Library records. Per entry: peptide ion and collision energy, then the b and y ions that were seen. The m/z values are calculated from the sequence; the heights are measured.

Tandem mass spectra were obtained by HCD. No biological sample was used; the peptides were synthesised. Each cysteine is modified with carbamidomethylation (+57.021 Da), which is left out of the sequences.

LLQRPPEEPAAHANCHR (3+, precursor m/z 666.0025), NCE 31
mass=1202.653 | height=47 | id=b11
mass=1131.616 | height=18 | id=b10
mass=1033.474 | height=9 | id=y9
mass=963.526 | height=68 | id=b8
mass=941.958 | height=10 | id=y16++
mass=936.422 | height=11 | id=y8
mass=911.444 | height=7 | id=b16++
mass=885.416 | height=29 | id=y15++
mass=865.385 | height=21 | id=y7
mass=834.483 | height=15 | id=b7
mass=794.347 | height=41 | id=y6
mass=743.336 | height=19 | id=y13++
mass=705.878 | height=6 | id=b13++
mass=670.359 | height=12 | id=b12++
mass=657.289 | height=100 | id=y5
mass=586.251 | height=53 | id=y4
mass=566.311 | height=9 | id=b10++
mass=530.793 | height=8 | id=b9++
mass=517.241 | height=77 | id=y9++
mass=511.335 | height=16 | id=b4
mass=482.267 | height=10 | id=b8++
mass=472.209 | height=8 | id=y3
mass=433.196 | height=18 | id=y7++
mass=397.677 | height=59 | id=y6++
mass=227.175 | height=14 | id=b2
mass=175.119 | height=38 | id=y1

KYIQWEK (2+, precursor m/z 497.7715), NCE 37
mass=866.441 | height=38 | id=y6
mass=848.430 | height=3 | id=b6
mass=719.388 | height=3 | id=b5
mass=703.377 | height=46 | id=y5
mass=590.293 | height=29 | id=y4
mass=533.308 | height=5 | id=b4
mass=462.235 | height=100 | id=y3
mass=292.166 | height=14 | id=b2
mass=276.155 | height=33 | id=y2
mass=147.113 | height=58 | id=y1

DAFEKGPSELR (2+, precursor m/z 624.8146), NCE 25
mass=1074.510 | height=2 | id=b10
mass=1062.558 | height=3 | id=y9
mass=961.426 | height=11 | id=b9
mass=915.489 | height=16 | id=y8
mass=832.384 | height=1 | id=b8
mass=786.447 | height=32 | id=y7
mass=658.352 | height=100 | id=y6
mass=648.299 | height=10 | id=b6
mass=601.330 | height=23 | id=y5
mass=591.277 | height=5 | id=b5
mass=567.301 | height=39 | id=y10++
mass=531.783 | height=41 | id=y9++
mass=504.278 | height=1 | id=y4
mass=463.182 | height=23 | id=b4
mass=458.248 | height=13 | id=y8++
mass=417.246 | height=1 | id=y3
mass=393.727 | height=17 | id=y7++
mass=334.140 | height=24 | id=b3
mass=288.203 | height=33 | id=y2
mass=187.071 | height=7 | id=b2
mass=175.119 | height=6 | id=y1

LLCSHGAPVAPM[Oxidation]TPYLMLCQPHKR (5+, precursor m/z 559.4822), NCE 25
mass=1006.514 | height=20 | id=b10
mass=938.499 | height=4 | id=y7
mass=935.477 | height=6 | id=b9
mass=894.441 | height=9 | id=y14++
mass=772.397 | height=26 | id=y12++
mass=739.356 | height=17 | id=b7
mass=721.873 | height=100 | id=y11++
mass=676.328 | height=9 | id=b13++
mass=673.347 | height=25 | id=y10++
mass=625.805 | height=7 | id=b12++
mass=620.309 | height=6 | id=y15+++
mass=611.297 | height=4 | id=b5
mass=596.630 | height=36 | id=y14+++
mass=591.815 | height=22 | id=y9++
mass=552.287 | height=13 | id=b11++
mass=537.326 | height=8 | id=y4
mass=535.273 | height=18 | id=y8++
mass=515.267 | height=9 | id=y12+++
mass=503.761 | height=50 | id=b10++
mass=481.585 | height=53 | id=y11+++
mass=469.753 | height=3 | id=y7++
mass=468.242 | height=16 | id=b9++
mass=418.708 | height=10 | id=b8++
mass=370.181 | height=7 | id=b7++
mass=227.175 | height=18 | id=b2
mass=175.119 | height=6 | id=y1

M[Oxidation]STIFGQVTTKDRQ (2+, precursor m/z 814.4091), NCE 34
mass=1481.742 | height=2 | id=b13
mass=1480.775 | height=4 | id=y13
mass=1393.743 | height=9 | id=y12
mass=1325.641 | height=1 | id=b12
mass=1292.696 | height=22 | id=y11
mass=1179.612 | height=100 | id=y10
mass=1032.543 | height=85 | id=y9
mass=975.522 | height=16 | id=y8
mass=880.423 | height=1 | id=b8
mass=847.463 | height=30 | id=y7
mass=781.355 | height=1 | id=b7
mass=748.395 | height=41 | id=y6
mass=741.375 | height=3 | id=b13++
mass=740.891 | height=4 | id=y13++
mass=697.375 | height=6 | id=y12++
mass=653.296 | height=1 | id=b6
mass=647.347 | height=18 | id=y5
mass=646.852 | height=7 | id=y11++
mass=596.275 | height=2 | id=b5
mass=590.309 | height=18 | id=y10++
mass=546.299 | height=10 | id=y4
mass=516.775 | height=7 | id=y9++
mass=488.265 | height=2 | id=y8++
mass=449.206 | height=8 | id=b4
mass=424.235 | height=1 | id=y7++
mass=418.204 | height=12 | id=y3
mass=336.122 | height=27 | id=b3
mass=303.178 | height=37 | id=y2
mass=235.075 | height=73 | id=b2
mass=147.076 | height=2 | id=y1

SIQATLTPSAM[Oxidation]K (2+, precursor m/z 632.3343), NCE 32
mass=1063.545 | height=10 | id=y10
mass=935.487 | height=37 | id=y9
mass=864.450 | height=37 | id=y8
mass=763.402 | height=23 | id=y7
mass=715.398 | height=1 | id=b7
mass=650.318 | height=48 | id=y6
mass=614.351 | height=1 | id=b6
mass=549.270 | height=100 | id=y5
mass=532.276 | height=2 | id=y10++
mass=501.267 | height=4 | id=b5
mass=452.217 | height=5 | id=y4
mass=432.728 | height=1 | id=y8++
mass=400.219 | height=12 | id=b4
mass=382.205 | height=2 | id=y7++
mass=365.185 | height=7 | id=y3
mass=329.182 | height=34 | id=b3
mass=325.663 | height=1 | id=y6++
mass=294.148 | height=11 | id=y2
mass=201.123 | height=31 | id=b2
mass=147.113 | height=4 | id=y1

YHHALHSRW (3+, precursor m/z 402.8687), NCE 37
mass=906.469 | height=16 | id=y7
mass=769.410 | height=90 | id=y6
mass=698.373 | height=63 | id=y5
mass=622.310 | height=2 | id=b5
mass=585.289 | height=82 | id=y4
mass=509.226 | height=8 | id=b4
mass=453.738 | height=30 | id=y7++
mass=448.230 | height=100 | id=y3
mass=438.188 | height=32 | id=b3
mass=385.209 | height=6 | id=y6++
mass=361.198 | height=21 | id=y2
mass=349.690 | height=4 | id=y5++
mass=301.130 | height=70 | id=b2
mass=293.148 | height=32 | id=y4++
mass=219.598 | height=2 | id=b3++
mass=205.097 | height=5 | id=y1

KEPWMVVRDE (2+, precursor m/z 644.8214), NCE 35
mass=1160.541 | height=11 | id=y9
mass=1031.498 | height=100 | id=y8
mass=934.445 | height=42 | id=y7
mass=748.366 | height=86 | id=y6
mass=617.325 | height=38 | id=y5
mass=541.277 | height=1 | id=b4
mass=518.257 | height=22 | id=y4
mass=516.253 | height=37 | id=y8++
mass=467.726 | height=2 | id=y7++
mass=419.188 | height=10 | id=y3
mass=355.198 | height=1 | id=b3
mass=263.087 | height=2 | id=y2
mass=258.145 | height=14 | id=b2
mass=148.060 | height=7 | id=y1

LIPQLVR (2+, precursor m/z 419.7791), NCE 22
mass=725.467 | height=1 | id=y6
mass=612.383 | height=55 | id=y5
mass=515.330 | height=2 | id=y4
mass=387.271 | height=2 | id=y3
mass=363.237 | height=1 | id=y6++
mass=306.695 | height=100 | id=y5++
mass=274.187 | height=1 | id=y2
mass=227.175 | height=11 | id=b2
mass=175.119 | height=1 | id=y1

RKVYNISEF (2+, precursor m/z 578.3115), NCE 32
mass=990.537 | height=67 | id=b8
mass=861.494 | height=89 | id=b7
mass=774.462 | height=100 | id=b6
mass=661.378 | height=88 | id=b5
mass=547.335 | height=26 | id=b4
mass=495.772 | height=50 | id=b8++
mass=495.245 | height=2 | id=y4
mass=431.251 | height=36 | id=b7++
mass=387.735 | height=29 | id=b6++
mass=384.272 | height=23 | id=b3
mass=382.161 | height=18 | id=y3
mass=331.193 | height=7 | id=b5++
mass=295.129 | height=14 | id=y2
mass=285.203 | height=5 | id=b2
mass=166.086 | height=92 | id=y1

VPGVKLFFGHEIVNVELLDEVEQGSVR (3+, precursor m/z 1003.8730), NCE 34
mass=1685.870 | height=7 | id=y15
mass=1586.802 | height=22 | id=y14
mass=1472.759 | height=14 | id=y13
mass=1373.691 | height=40 | id=y12
mass=1324.741 | height=7 | id=b12
mass=1244.648 | height=28 | id=y11
mass=1211.657 | height=7 | id=b11
mass=1131.564 | height=51 | id=y10
mass=1018.480 | height=61 | id=y9
mass=945.556 | height=10 | id=b9
mass=903.453 | height=37 | id=y8
mass=883.485 | height=14 | id=b16++
mass=818.964 | height=13 | id=b15++
mass=774.410 | height=21 | id=y7
mass=769.430 | height=41 | id=b14++
mass=741.466 | height=7 | id=b7
mass=712.408 | height=20 | id=b13++
mass=675.342 | height=21 | id=y6
mass=662.874 | height=48 | id=b12++
mass=606.332 | height=100 | id=b11++
mass=546.299 | height=24 | id=y5
mass=541.811 | height=17 | id=b10++
mass=418.241 | height=12 | id=y4
mass=353.218 | height=15 | id=b4
mass=254.150 | height=29 | id=b3
mass=197.128 | height=16 | id=b2
mass=175.119 | height=25 | id=y1